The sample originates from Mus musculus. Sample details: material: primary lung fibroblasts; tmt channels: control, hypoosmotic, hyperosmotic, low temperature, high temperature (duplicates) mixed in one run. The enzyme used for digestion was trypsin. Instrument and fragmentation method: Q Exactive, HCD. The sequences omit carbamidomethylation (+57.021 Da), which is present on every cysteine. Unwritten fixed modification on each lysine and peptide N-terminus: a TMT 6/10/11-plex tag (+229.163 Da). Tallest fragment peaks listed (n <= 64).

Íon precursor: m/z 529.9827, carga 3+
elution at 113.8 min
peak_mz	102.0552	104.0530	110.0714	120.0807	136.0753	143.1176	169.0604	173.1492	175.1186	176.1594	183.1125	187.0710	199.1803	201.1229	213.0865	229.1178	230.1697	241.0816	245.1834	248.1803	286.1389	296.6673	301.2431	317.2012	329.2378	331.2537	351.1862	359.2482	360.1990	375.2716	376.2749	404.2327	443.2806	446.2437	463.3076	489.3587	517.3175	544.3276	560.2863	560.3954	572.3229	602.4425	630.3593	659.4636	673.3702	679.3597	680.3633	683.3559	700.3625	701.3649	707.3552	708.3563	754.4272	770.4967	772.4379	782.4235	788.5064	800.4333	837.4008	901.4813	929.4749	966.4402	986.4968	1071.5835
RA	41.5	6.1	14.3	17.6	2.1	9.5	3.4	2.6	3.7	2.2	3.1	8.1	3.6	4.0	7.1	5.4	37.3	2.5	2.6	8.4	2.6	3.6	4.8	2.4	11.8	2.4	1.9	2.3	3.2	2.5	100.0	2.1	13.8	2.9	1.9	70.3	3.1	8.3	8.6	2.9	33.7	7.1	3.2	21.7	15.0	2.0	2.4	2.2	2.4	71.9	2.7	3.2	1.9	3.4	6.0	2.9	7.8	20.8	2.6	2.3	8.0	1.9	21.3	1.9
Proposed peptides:
  VNEEVEGLIK, probability 99%
Chemical formula: C65[13C]8H124N14[15N]2O22
Intensity explained: 79%
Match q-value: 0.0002
Organism: Mus musculus
Neutral mass: 1586.926 Da
Order not shown by the fragments: none
Peak annotations: 376.2749 -> y1 | 489.3587 -> y2 | 245.1834 -> y2²⁺ | 602.4425 -> y3 | 659.4636 -> y4 | 788.5064 -> y5 | 630.3593 -> y9²⁺ | 329.2378 -> b1 | 443.2806 -> b2 | 572.3229 -> b3 | 701.3649 -> b4 | 800.4333 -> b5 | 929.4749 -> b6 | 986.4968 -> b7 | 359.2482 -> y1-NH3 | 770.4967 -> y5-H2O | 683.3559 -> b4-H2O | 782.4235 -> b5-H2O | 301.2431 -> a1 | 544.3276 -> a3 | 673.3702 -> a4 | 772.4379 -> a5 | 901.4813 -> a6 | 169.0604 -> int EG-H2O | 187.0710 -> int EG | 201.1229 -> int EV-CO | 229.1178 -> int EV | 286.1389 -> int VEG | 102.0552 -> imm(E) | 230.1697 -> intact tag